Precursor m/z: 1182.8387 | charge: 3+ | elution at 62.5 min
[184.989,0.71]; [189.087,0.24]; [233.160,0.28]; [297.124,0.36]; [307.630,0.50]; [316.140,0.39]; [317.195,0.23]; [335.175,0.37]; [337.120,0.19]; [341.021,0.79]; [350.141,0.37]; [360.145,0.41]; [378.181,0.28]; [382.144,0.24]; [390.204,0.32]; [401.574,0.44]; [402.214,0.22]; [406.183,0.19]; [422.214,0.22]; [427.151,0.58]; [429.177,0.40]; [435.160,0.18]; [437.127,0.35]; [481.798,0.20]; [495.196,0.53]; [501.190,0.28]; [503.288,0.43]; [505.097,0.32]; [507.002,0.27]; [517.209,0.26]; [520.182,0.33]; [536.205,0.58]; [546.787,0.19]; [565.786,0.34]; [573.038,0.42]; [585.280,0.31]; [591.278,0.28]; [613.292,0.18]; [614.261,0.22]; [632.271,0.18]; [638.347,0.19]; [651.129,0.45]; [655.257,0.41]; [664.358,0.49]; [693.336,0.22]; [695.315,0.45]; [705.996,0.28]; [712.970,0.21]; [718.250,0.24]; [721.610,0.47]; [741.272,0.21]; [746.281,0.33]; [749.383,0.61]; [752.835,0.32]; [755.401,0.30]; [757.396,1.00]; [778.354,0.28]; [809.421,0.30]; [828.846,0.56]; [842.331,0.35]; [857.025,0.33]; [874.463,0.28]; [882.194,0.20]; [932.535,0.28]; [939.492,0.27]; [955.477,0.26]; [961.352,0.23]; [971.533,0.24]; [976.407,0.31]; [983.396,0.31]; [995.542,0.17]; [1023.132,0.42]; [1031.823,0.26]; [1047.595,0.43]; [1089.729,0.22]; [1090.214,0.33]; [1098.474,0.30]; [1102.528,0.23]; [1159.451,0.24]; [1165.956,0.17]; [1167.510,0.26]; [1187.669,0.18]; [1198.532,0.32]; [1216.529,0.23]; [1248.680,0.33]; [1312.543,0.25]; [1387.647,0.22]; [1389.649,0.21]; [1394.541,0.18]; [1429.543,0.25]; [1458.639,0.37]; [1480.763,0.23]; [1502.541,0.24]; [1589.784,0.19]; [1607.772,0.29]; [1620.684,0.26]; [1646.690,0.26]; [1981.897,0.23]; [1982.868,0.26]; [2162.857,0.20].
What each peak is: {"335.18": "y3 +GMK", "422.21": "y4 +S", "755.40": "y7 +PHV", "955.48": "y9 +AE", "1389.65": "y13", "695.32": "y13++", "752.84": "y14++ +D", "1981.90": "y19", "632.27": "b7", "1216.53": "b12", "614.26": "b7-H2O", "842.33": "b9-H2O", "1198.53": "b12-H2O"}
Proposed peptide: QGSGSSQPMEVQEGYGFGTDDPYSSAEPHVSGMK (0.90)
PTMs: none; Elemental formula: C149H220N40O57S2; Calculated monoisotopic mass: 3545.4987 Da; Share of listed intensity explained: 12%; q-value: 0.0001; Order not shown by the fragments: Q1-Q7, P8-Q12, E13-Y15, G16-D20, P22-S25, A26-E27, P28-V30, G32-K34

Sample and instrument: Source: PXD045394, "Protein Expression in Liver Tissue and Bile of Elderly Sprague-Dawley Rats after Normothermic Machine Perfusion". Taxonomy: Rattus norvegicus. Experimental condition: strain: Sprague-Dawley; material: liver tissue. Protein digestion was performed with trypsin. MS used: impact II.